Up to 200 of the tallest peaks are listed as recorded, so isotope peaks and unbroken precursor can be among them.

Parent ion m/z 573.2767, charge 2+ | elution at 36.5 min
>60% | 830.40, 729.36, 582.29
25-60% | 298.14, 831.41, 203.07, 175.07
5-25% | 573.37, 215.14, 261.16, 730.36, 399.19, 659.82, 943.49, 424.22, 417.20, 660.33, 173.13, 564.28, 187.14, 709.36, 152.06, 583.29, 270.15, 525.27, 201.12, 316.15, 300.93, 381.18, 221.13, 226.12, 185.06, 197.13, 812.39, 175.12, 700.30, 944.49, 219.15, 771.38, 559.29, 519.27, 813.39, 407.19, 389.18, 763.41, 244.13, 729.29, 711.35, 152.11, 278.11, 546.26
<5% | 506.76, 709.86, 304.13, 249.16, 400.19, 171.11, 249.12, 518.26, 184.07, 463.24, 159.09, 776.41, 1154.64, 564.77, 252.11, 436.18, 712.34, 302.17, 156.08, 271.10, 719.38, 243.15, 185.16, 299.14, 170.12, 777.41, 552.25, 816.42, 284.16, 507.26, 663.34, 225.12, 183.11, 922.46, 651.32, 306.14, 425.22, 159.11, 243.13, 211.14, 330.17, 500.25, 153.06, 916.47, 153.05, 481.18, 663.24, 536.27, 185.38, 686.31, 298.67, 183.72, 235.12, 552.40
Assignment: DSLTFGTYNK
Probability: 99%
Modified residues: none | Chemical formula: C51H76N12O18 | Precursor mass error: -1.1 ppm | Explained intensity: 68% | Cleavages seen: 7 of 9
What each peak is:
ion	m/z
y2	261.16
y3	424.22
y4	525.27
y5	582.29
y6	729.36
y7	830.40
y8	943.49
b2	203.07
b3	316.15
b4	417.20
y2-H2O	243.15
y2-NH3	244.13
y3-NH3	407.19
y4-H2O	507.26
y6-H2O	711.35
y7-H2O	812.39
y8-H2O++	463.24
y9-H2O++	506.76
b2-H2O	185.06
b3-H2O	298.14
b4-H2O	399.19
b5-H2O	546.26
a2	175.07
int SL-CO	173.13
int SL-H2O	183.11
int LT-CO	187.14
int LT-H2O	197.13
int SL	201.12
int LT	215.14
int TF-CO	221.13
int TF	249.12
int YN	278.11
int SLT-H2O	284.16
int SLT	302.17
int TFG	306.14
int GTYN	436.18
b3-H2O M+1	299.14
b4-H2O M+1	400.19
y3 M+1	425.22
y5 M+1	583.29
y6 M+1	730.36
y7-H2O M+1	813.39
y7 M+1	831.41
y8 M+1	944.49

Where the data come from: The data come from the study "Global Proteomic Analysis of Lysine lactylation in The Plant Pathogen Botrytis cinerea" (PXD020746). Sample conditions: organism: Botrytis cinerea; strain: B05.10; material: mycelium; genotype: wild type; medium: YEPD; extract: anti-lactyllysine enriched tryptic peptides. Digestion enzyme: trypsin. Note that the data were acquired on Q Exactive HF with HCD fragmentation.